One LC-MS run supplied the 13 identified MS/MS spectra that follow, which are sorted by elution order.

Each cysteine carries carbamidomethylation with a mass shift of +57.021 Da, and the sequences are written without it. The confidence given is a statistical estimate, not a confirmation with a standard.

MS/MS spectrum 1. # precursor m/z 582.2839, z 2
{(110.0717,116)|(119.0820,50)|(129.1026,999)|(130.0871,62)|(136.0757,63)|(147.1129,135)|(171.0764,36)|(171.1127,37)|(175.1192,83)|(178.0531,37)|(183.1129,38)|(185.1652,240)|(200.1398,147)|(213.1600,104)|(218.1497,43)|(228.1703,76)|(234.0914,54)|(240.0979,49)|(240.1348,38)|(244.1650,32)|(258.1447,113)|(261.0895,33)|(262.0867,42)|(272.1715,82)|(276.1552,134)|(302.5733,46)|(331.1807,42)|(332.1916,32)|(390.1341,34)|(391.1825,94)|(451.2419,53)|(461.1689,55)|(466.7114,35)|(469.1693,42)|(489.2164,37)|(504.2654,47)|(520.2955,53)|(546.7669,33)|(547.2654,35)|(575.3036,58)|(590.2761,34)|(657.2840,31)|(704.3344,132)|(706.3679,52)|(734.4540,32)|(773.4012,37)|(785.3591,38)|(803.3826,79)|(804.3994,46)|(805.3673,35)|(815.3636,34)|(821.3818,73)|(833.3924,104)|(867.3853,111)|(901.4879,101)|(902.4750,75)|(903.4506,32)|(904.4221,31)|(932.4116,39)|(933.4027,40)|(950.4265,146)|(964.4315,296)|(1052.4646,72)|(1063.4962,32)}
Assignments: {"147.1129": "y1", "276.1552": "y2", "391.1825": "y3", "504.2654": "y4", "575.3036": "y5", "833.3924": "y7", "964.4315": "y8", "546.7669": "y9++", "200.1398": "b2", "331.1807": "b3", "129.1026": "y1-H2O", "130.0871": "y1-NH3", "258.1447": "y2-H2O", "183.1129": "b2-NH3", "390.1341": "int. MEE", "461.1689": "int. MEEA", "547.2654": "y9++ isotope"}
ID: AKMEEAIDEK (99%)
Precursor mass error: -0.6 ppm
Protein: Heat shock protein 70 (GEV33_013191, A0A8J6H8C6)

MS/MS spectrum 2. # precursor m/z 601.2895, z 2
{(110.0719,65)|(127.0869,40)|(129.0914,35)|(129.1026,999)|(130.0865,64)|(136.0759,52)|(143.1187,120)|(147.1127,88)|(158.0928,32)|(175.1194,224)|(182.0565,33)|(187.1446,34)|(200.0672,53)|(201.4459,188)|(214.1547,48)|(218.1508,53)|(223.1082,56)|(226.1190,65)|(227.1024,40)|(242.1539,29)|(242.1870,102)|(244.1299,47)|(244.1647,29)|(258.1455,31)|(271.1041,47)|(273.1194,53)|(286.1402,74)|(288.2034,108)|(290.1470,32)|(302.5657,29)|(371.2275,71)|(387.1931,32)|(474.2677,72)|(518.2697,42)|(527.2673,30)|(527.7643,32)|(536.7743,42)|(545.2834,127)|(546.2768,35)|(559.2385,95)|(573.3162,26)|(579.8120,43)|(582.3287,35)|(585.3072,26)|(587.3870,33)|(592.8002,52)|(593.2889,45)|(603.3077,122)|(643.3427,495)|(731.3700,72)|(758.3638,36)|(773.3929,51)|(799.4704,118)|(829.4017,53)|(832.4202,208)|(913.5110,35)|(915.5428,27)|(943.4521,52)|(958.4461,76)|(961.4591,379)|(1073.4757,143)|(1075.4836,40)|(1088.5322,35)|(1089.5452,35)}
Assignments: {"175.1194": "y1", "288.2034": "y2", "643.3427": "y5", "758.3638": "y6", "829.4017": "y7", "958.4461": "y8", "1073.4757": "y9", "244.1299": "b2", "559.2385": "b5", "158.0928": "y1-NH3", "226.1190": "b2-H2O", "227.1024": "b2-NH3"}
ID: KDEADPEEIR (99%)
Precursor mass error: +1.8 ppm
Protein: Heat shock 70 kDa protein cognate 5 (GEV33_010025, A0A8J6LB55)

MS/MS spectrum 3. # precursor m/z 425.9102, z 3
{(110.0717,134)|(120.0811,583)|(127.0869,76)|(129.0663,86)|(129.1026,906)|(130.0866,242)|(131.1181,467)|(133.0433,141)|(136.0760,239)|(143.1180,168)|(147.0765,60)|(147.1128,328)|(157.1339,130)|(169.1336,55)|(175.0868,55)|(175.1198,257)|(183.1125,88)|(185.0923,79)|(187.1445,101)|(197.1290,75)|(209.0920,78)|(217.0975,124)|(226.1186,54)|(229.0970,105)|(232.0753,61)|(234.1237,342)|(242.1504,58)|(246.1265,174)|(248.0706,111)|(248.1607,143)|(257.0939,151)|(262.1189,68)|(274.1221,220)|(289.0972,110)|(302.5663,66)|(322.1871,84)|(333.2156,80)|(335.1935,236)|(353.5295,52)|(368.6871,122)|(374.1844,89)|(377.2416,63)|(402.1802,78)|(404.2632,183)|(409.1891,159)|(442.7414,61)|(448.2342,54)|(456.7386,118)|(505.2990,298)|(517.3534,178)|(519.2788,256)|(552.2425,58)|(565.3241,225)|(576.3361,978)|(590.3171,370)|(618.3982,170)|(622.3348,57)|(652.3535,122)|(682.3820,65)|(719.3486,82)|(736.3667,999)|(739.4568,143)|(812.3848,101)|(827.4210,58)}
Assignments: {"175.1198": "y1", "404.2632": "y3", "517.3534": "y4", "618.3982": "y5", "226.1186": "b2-NH3", "120.0811": "imm(F)"}
ID: NKGPNFTITKR (90%)
Precursor mass error: -0.6 ppm
Protein: Histone H2A.V (GEV33_007391, A0A8J6HIE2)

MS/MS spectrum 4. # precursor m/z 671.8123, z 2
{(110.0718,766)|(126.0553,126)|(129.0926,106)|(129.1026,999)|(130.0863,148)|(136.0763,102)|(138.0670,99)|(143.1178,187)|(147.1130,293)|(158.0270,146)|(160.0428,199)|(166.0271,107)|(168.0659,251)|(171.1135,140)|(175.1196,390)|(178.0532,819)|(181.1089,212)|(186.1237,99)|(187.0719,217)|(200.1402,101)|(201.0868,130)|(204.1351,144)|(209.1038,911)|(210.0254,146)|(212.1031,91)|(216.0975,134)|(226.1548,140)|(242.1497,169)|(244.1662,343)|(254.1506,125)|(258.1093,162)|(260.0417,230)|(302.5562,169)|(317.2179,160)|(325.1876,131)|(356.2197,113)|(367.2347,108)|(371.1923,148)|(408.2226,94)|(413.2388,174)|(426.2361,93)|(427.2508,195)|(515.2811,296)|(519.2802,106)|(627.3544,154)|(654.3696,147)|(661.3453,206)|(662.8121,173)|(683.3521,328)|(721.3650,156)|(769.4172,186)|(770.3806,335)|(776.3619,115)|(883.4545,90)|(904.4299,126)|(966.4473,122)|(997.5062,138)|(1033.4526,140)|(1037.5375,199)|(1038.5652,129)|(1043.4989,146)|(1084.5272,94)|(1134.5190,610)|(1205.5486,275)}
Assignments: {"175.1196": "y1", "661.3453": "y5", "776.3619": "y6", "904.4299": "y7", "1033.4526": "y8", "1134.5190": "y9", "1205.5486": "y10", "209.1038": "b2", "181.1089": "a2", "662.8121": "precursor-H2O++", "110.0718": "imm(H)"}
ID: HATEQDCLNVR (99%)
Precursor mass error: +0.4 ppm
Protein: hexokinase (GEV33_009634, A0A8J6L9I1)

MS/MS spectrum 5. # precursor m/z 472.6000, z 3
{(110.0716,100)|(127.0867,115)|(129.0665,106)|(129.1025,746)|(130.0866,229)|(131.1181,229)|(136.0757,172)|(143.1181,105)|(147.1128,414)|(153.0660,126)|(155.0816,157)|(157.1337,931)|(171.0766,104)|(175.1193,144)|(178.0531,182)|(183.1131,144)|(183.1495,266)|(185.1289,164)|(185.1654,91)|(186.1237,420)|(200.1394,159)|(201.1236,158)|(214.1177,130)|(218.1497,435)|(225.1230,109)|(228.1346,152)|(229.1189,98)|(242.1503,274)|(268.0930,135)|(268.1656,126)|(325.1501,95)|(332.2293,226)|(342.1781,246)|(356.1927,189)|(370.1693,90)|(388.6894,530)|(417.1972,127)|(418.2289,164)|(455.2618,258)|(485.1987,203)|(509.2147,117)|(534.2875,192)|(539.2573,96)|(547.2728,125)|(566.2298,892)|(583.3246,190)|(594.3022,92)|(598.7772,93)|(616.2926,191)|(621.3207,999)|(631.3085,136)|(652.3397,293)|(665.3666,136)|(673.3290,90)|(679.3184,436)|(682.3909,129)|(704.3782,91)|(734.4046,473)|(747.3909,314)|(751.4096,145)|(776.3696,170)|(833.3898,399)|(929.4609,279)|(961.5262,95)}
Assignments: {"147.1128": "y1", "332.2293": "y3", "534.2875": "y5", "621.3207": "y6", "734.4046": "y7", "961.5262": "y9", "242.1503": "b2", "356.1927": "b3", "455.2618": "b4", "583.3246": "b5", "682.3909": "b6", "129.1025": "y1-H2O", "130.0866": "y1-NH3", "225.1230": "b2-NH3", "665.3666": "b6-NH3", "342.1781": "int. QNV"}
ID: LQNVQVISSDGKK (99%)
Precursor mass error: +0.1 ppm
Protein: Apolipophorin (GEV33_014302, A0A8J6LD42)

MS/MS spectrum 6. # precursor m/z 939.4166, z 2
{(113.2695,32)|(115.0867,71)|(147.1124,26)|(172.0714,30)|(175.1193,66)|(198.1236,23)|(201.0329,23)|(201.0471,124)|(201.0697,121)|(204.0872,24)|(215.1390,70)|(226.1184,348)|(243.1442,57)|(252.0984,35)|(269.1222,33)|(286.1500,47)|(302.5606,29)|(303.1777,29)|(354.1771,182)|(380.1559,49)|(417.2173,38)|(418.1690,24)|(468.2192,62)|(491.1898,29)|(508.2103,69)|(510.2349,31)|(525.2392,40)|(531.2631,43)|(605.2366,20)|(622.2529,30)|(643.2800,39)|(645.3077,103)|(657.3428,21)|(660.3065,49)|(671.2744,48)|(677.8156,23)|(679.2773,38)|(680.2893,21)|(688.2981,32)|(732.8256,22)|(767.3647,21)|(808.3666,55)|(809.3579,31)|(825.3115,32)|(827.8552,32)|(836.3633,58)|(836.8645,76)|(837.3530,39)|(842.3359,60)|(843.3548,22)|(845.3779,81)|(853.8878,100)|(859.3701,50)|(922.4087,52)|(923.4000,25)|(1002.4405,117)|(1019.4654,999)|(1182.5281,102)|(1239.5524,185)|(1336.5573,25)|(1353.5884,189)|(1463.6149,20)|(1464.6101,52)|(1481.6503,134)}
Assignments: {"175.1193": "y1", "303.1777": "y2", "417.2173": "y3", "531.2631": "y4", "645.3077": "y5", "808.3666": "y6", "922.4087": "y7", "1019.4654": "y8", "510.2349": "y8++", "1182.5281": "y9", "1239.5524": "y10", "1353.5884": "y11", "1481.6503": "y12", "853.8878": "y14++", "172.0714": "b2", "269.1222": "b3", "525.2392": "b5", "859.3701": "b8", "286.1500": "y2-NH3", "1002.4405": "y8-NH3", "1336.5573": "y11-NH3", "1464.6101": "y12-NH3", "732.8256": "y12-NH3++", "845.3779": "y14-NH3++", "252.0984": "b3-NH3", "380.1559": "b4-NH3", "508.2103": "b5-NH3", "622.2529": "b6-NH3", "679.2773": "b7-NH3", "842.3359": "b8-NH3", "198.1236": "int. PQ-CO", "226.1184": "int. PQ", "354.1771": "int. PQQ", "468.2192": "int. NPQQ"}
ID: GNPQQNGYPNYNNNQR (99%)
Precursor mass error: -0.8 ppm
Protein: Uncharacterized protein (GEV33_007796, A0A8J6HHZ0)

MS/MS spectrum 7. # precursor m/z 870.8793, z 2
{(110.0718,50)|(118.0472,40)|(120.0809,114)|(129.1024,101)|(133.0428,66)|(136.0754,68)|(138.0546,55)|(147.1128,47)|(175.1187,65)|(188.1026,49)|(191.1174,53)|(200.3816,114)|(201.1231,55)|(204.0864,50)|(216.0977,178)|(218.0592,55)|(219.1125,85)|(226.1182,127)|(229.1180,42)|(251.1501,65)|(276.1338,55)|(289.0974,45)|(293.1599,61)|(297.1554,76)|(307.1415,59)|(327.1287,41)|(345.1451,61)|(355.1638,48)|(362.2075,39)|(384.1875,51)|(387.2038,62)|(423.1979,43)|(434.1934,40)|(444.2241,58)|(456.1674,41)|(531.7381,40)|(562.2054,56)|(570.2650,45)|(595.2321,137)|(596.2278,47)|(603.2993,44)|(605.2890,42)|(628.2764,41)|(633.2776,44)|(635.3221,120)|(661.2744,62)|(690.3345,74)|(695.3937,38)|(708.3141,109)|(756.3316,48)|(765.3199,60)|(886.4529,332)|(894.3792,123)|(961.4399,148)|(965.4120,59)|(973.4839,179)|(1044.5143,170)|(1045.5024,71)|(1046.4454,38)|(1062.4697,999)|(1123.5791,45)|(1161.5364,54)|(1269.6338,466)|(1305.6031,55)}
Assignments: {"147.1128": "y1", "307.1415": "y2", "595.2321": "y4", "708.3141": "y5", "894.3792": "y7", "965.4120": "y8", "1062.4697": "y9", "531.7381": "y9++", "1161.5364": "y10", "219.1125": "b2", "276.1338": "b3", "129.1024": "y1-H2O", "562.2054": "b6-H2O", "661.2744": "b7-H2O", "191.1174": "a2", "226.1182": "int. PAG", "289.0974": "int. AGC", "628.2764": "int. PAGELC", "120.0809": "imm(F)", "133.0428": "imm(C(cam))"}
ID: FAGCGSVPAGELCQCK (99%)
Precursor mass error: +0.6 ppm
Protein: Laminin subunit alpha (GEV33_008053, A0A8J6HHA1)

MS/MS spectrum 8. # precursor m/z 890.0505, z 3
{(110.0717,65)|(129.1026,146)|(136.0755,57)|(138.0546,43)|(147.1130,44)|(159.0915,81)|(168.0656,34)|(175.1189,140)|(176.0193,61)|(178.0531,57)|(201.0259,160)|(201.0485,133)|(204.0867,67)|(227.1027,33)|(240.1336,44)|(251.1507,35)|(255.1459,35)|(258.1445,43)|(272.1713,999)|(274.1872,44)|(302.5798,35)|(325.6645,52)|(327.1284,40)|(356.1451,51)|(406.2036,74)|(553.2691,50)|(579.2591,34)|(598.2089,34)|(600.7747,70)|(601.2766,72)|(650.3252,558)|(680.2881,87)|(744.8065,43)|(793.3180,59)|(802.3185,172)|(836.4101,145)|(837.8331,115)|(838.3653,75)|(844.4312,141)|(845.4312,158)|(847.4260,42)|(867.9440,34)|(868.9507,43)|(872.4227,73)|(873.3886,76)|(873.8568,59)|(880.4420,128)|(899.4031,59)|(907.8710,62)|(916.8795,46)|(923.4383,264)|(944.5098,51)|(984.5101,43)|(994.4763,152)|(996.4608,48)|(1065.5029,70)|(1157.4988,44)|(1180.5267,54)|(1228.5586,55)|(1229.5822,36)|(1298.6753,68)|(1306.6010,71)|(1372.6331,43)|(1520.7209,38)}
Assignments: {"175.1189": "y1", "406.2036": "y4", "553.2691": "y5", "650.3252": "y6", "325.6645": "y6++", "836.4101": "y7", "923.4383": "y8", "994.4763": "y9", "1065.5029": "y10", "1180.5267": "y11", "1157.4988": "b10", "579.2591": "b10++", "680.2881": "b12++", "744.8065": "b13++", "802.3185": "b14++", "837.8331": "b15++", "916.8795": "b17++", "793.3180": "b14-H2O++", "907.8710": "b17-H2O++", "159.0915": "imm(W)"}
ID: RKPSADEDEESDEDAASWPFSSGR (90%)
Precursor mass error: -0.9 ppm
Protein: Fibronectin type-III domain-containing protein (GEV33_000403, A0A8J6LH00)

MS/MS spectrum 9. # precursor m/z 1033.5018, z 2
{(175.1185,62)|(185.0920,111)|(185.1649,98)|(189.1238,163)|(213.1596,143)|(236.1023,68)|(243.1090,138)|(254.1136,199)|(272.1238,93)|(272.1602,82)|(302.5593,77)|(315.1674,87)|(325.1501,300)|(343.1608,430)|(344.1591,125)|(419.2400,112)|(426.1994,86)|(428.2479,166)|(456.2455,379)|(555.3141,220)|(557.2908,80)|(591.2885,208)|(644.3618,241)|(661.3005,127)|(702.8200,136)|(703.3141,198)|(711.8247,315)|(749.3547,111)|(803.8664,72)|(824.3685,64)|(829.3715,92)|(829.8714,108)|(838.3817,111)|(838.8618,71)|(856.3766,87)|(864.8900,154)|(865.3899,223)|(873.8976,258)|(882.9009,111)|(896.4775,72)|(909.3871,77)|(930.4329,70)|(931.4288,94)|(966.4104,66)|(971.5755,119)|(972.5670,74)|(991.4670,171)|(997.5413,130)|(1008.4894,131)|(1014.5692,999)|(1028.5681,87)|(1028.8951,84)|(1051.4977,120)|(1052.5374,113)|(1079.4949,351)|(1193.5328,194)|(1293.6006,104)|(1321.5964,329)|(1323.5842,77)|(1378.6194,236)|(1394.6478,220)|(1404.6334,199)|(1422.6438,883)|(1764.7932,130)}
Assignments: {"189.1238": "y2", "644.3618": "y7", "419.2400": "b3", "591.2885": "b5", "749.3547": "b7", "909.3871": "b8", "966.4104": "b9", "1079.4949": "b10", "1193.5328": "b11", "1321.5964": "b12", "661.3005": "b12++", "1422.6438": "b13", "711.8247": "b13++", "803.8664": "b15++", "1764.7932": "b17", "882.9009": "b17++", "1404.6334": "b13-H2O", "702.8200": "b13-H2O++", "703.3141": "b13-NH3++", "838.3817": "b16-H2O++", "838.8618": "b16-NH3++", "873.8976": "b17-H2O++", "930.4329": "b18-H2O++", "1051.4977": "a10", "1293.6006": "a12", "1394.6478": "a13", "185.0920": "int. PS", "185.1649": "int. IV-CO", "213.1596": "int. IV", "243.1090": "int. NQ", "254.1136": "int. PSS-H2O", "272.1238": "int. PSS", "272.1602": "int. SAI", "343.1608": "int. PSSA", "344.1591": "int. NQT", "456.2455": "int. PSSAI", "555.3141": "int. PSSAIV"}
ID: VYRGDGTCGLNQTPSSAIVA (99%)
Precursor mass error: -0.4 ppm

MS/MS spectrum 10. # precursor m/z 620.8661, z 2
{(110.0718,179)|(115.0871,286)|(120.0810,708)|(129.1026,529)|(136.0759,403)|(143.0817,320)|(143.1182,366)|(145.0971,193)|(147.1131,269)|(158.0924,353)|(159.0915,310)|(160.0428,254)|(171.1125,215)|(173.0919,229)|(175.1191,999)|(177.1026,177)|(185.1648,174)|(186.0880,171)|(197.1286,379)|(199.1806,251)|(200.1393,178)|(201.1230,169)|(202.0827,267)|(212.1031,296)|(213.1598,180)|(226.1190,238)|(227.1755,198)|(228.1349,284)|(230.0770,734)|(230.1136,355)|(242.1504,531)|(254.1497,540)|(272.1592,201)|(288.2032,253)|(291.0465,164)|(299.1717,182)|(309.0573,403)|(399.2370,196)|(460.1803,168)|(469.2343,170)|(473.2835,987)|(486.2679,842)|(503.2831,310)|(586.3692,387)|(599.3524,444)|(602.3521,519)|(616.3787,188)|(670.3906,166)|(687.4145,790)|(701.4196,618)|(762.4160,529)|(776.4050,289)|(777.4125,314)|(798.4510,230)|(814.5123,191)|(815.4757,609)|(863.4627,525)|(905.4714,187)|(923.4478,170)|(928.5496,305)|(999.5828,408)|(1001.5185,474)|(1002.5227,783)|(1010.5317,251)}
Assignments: {"147.1131": "y1", "503.2831": "y4", "602.3521": "y5", "701.4196": "y6", "814.5123": "y7", "928.5496": "y8", "999.5828": "y9", "143.0817": "b2", "242.1504": "b3", "129.1026": "y1-H2O", "115.0871": "a2"}
ID: AAVANLVVDQIK (99%)
Precursor mass error: -0.8 ppm
Protein: Alanine--tRNA ligase (GEV33_009946, A0A8J6HED5)
Likely interfering peptide: ATVLLTQQPQCTQVLR/3 at m/z 619.34, with b2 173.0919, y1 175.1191, b3 272.1592, y2 288.2032, y5 616.3787, y6 776.4050, y8 1001.5185

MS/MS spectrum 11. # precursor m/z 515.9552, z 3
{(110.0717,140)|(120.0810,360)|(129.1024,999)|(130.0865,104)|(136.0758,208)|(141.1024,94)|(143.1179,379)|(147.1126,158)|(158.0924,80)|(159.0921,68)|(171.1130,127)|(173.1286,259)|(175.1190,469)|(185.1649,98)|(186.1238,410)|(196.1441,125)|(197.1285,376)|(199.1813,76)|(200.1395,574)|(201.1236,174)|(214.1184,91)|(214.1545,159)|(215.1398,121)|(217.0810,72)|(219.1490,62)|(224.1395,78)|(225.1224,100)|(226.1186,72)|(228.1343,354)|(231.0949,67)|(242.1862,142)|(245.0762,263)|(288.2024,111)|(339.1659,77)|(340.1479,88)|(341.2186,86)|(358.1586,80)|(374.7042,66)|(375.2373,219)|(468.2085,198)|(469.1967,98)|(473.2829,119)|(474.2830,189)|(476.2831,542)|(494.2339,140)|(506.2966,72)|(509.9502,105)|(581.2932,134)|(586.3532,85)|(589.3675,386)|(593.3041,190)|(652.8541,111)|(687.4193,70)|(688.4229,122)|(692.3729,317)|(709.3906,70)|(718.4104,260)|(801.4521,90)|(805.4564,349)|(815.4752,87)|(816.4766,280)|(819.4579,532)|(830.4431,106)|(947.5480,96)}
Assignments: {"175.1190": "y1", "288.2024": "y2", "375.2373": "y3", "476.2831": "y4", "589.3675": "y5", "718.4104": "y6", "819.4579": "y7", "947.5480": "y8", "474.2830": "y8++", "652.8541": "y11++", "709.3906": "y12++", "158.0924": "y1-NH3", "801.4521": "y7-H2O", "224.1395": "b2-H2O", "225.1224": "b2-NH3", "339.1659": "b3-H2O", "340.1479": "b3-NH3", "468.2085": "b4-H2O", "469.1967": "b4-NH3", "581.2932": "b5-H2O", "214.1545": "a2", "509.9502": "precursor-H2O+++", "358.1586": "int. LDE"}
ID: QLDELKTELTSLR (99%)
Precursor mass error: +1.8 ppm
Protein: Succinate--CoA ligase [ADP-forming] subunit beta, mitochondrial (GEV33_013724, A0A8J6H725)

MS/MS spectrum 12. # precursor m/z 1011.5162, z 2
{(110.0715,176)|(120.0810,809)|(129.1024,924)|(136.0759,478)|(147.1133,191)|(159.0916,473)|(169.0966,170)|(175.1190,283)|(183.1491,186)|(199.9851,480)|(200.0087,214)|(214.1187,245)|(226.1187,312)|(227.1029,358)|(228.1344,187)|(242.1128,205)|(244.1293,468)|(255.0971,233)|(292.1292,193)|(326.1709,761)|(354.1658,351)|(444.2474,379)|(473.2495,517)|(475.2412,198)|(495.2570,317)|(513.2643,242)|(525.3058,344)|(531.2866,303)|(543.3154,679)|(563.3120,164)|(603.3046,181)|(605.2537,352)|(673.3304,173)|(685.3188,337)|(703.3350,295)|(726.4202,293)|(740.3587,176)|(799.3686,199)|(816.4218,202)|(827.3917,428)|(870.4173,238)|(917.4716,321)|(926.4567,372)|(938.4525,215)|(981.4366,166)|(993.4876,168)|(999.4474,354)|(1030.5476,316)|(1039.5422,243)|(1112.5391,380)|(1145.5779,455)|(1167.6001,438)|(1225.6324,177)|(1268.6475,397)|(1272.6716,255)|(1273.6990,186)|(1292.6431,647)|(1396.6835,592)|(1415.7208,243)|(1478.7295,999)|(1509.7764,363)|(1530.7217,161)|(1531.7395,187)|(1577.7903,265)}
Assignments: {"175.1190": "y1", "473.2495": "y4", "685.3188": "y6", "799.3686": "y7", "870.4173": "y8", "999.4474": "y9", "1112.5391": "y10", "1225.6324": "y11", "1396.6835": "y13", "1509.7764": "y14", "513.2643": "b5", "981.4366": "y9-H2O", "495.2570": "b5-H2O"}
ID: EGINVLGNLIEANPDSPNR (99%)
Precursor mass error: +0.0 ppm
Protein: Uncharacterized protein (GEV33_014425, A0A8J6H507)

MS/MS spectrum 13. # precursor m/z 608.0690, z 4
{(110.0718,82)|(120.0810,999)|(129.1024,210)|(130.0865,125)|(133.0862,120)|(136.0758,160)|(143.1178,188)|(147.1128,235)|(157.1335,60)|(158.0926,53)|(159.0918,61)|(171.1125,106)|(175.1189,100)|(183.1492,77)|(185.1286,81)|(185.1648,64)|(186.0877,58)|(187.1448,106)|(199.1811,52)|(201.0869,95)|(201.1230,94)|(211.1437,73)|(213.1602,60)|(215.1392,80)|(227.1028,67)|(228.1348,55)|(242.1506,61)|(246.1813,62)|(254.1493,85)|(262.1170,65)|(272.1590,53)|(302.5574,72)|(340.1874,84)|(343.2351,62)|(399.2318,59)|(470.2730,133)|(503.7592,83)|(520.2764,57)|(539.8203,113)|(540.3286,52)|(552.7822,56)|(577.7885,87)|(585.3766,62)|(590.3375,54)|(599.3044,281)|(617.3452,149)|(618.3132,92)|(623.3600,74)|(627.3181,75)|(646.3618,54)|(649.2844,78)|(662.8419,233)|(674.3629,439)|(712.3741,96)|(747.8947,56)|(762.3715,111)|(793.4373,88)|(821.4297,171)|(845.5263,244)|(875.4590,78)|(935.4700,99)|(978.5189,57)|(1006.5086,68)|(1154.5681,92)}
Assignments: {"147.1128": "y1", "246.1813": "y2", "520.2764": "y9++", "1154.5681": "y10", "577.7885": "y10++", "627.3181": "y11++", "662.8419": "y12++", "712.3741": "y13++", "747.8947": "y14++", "399.2318": "b3", "470.2730": "b4", "617.3452": "b5", "674.3629": "b6", "821.4297": "b7", "935.4700": "b8", "1006.5086": "b9", "503.7592": "b9++", "129.1024": "y1-H2O", "130.0865": "y1-NH3", "618.3132": "y11-H2O++", "793.4373": "a7", "978.5189": "a9", "143.1178": "int. AV-CO", "158.0926": "int. NA-CO", "171.1125": "int. AV", "185.1648": "int. LV-CO", "186.0877": "int. NA", "201.0869": "int. EA", "213.1602": "int. LV", "242.1506": "int. AVA", "262.1170": "int. FN", "110.0718": "imm(H)", "120.0810": "imm(F)"}
ID: RLEAFGFNAVAVDGHDIEELVK (99%)
Precursor mass error: +3.4 ppm
Protein: Trehalase (GEV33_004509, A0A8J6HRE5)

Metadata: The origin of the sample is Tenebrio molitor. Sample conditions: material: ovary; time: 1 days post-eclosion. The digest was prepared with trypsin. Instrument: Q Exactive HF (fragmentation by HCD).